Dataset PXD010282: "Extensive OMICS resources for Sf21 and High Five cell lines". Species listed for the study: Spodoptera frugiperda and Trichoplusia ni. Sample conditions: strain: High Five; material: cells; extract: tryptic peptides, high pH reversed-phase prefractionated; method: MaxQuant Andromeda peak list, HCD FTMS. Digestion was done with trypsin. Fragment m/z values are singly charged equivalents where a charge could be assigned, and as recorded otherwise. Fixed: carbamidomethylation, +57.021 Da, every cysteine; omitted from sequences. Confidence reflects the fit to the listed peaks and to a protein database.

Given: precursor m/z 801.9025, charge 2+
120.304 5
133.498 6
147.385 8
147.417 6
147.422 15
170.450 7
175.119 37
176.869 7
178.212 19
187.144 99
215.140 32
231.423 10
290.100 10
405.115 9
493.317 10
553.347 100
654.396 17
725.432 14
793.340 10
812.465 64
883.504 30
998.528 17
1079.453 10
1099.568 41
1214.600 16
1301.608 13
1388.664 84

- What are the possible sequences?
  1. TISSDTDASATPPALR - 0.99

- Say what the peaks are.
  175.119  y1
187.144  a2
215.140  b2
290.100  int. SSD
553.347  y5
654.396  y6
725.432  y7
812.465  y8
883.504  y9
998.528  y10
1099.568  y11
1214.600  y12
1388.664  y14

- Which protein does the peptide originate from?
  Active breakpoint cluster region-related protein (LOC113499010, A0A7E5W3B9, Trichoplusia ni), residues 450 to 465.

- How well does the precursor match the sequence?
  Theoretical m/z 801.9021; mass error +0.5 ppm.